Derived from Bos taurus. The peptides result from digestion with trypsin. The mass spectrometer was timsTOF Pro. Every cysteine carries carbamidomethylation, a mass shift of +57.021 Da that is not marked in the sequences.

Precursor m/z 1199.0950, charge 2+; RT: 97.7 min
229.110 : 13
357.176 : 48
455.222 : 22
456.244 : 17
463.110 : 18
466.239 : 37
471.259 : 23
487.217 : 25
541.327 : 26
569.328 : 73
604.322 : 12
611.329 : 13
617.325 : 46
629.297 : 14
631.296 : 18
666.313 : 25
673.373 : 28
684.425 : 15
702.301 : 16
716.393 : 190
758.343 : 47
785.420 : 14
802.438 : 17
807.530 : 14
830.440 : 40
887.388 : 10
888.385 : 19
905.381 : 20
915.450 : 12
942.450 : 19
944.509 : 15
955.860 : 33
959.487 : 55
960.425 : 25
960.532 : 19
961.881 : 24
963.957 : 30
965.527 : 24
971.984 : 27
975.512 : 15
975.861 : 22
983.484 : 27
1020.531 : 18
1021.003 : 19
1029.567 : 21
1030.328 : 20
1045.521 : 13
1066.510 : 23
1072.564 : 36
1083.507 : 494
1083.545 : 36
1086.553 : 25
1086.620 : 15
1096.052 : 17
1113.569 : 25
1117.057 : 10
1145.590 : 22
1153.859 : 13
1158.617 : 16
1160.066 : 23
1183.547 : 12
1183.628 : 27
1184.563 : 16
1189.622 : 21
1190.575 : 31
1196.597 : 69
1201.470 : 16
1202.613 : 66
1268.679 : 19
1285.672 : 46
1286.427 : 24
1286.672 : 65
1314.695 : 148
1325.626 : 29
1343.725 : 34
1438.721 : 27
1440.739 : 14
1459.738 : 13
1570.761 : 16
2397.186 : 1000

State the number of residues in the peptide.
21 residues in total.

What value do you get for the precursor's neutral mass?
2396.175 Da [(m/z − 1.00728) × 2].

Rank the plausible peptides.
  AGVEVLFNELEIPVEEYSFGR - 0.99

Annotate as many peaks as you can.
{"466.239": "y4+", "629.297": "y5+", "758.343": "y6+", "887.388": "y7+", "1083.507": "y9+", "1196.597": "y10+", "1325.626": "y11+", "1438.721": "y12+", "1021.003": "y17++", "357.176": "b4+", "456.244": "b5+", "569.328": "b6+", "716.393": "b7+", "830.440": "b8+", "959.487": "b9+", "1072.564": "b10+", "1314.695": "b12+", "942.450": "b9-NH3+", "1184.563": "b11-NH3+", "1190.575": "parent-NH3++", "2397.186": "parent+"}